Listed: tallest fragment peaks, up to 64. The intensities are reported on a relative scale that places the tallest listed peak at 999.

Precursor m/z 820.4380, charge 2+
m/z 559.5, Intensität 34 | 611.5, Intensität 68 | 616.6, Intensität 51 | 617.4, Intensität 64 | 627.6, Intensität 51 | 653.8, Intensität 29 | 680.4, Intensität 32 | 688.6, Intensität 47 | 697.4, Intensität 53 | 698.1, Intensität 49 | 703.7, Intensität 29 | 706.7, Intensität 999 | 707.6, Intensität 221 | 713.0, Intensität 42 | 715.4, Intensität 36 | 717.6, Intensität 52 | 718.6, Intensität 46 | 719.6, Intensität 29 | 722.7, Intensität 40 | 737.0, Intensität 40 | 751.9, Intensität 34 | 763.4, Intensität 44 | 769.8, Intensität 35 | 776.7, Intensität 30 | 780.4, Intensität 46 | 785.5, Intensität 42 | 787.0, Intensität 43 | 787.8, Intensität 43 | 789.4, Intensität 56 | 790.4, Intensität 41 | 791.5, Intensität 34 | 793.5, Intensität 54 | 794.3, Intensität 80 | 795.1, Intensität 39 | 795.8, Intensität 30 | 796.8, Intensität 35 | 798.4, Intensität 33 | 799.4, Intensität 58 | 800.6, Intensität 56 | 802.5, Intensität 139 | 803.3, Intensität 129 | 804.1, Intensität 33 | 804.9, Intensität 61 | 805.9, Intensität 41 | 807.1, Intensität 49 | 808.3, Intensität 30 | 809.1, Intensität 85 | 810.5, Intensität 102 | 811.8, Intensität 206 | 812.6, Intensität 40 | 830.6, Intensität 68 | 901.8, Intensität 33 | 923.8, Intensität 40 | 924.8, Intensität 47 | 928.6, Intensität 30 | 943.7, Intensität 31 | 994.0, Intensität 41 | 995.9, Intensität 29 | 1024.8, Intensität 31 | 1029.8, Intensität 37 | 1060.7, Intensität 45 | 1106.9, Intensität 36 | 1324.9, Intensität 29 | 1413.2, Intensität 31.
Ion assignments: 559.5 = y6; 616.6 = y7; 717.6 = y8; 830.6 = y9; 943.7 = y10; 706.7 = y15^2; 697.4 = b7; 810.5 = b8; 923.8 = b9; 1024.8 = b10; 680.4 = b7-17; 793.5 = b8-17; 811.8 = parent-18^2
Potential peptides:
* VEPGSNLLITGPNGSGK | fairly high, 90%
Mods: none | Formula: C70H118N20O25 | Calculated monoisotopic mass: 1638.8577 Da | Bond coverage: 6 of 16 | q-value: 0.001 | Residues the ladder does not order: V1-E2, P3-L7, P12-K17

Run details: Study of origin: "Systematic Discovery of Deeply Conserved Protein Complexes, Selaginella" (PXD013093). The origin of the sample is Selaginella moellendorffii. Sample details: run type: fraction series; material: green tissue; extract: native protein extract, size exclusion chromatography; fraction: SEC fraction 06. The protease here was trypsin. Measurements were performed with Orbitrap Fusion Lumos as the instrument. The fragment scans are low resolution (about ±0.5 m/z).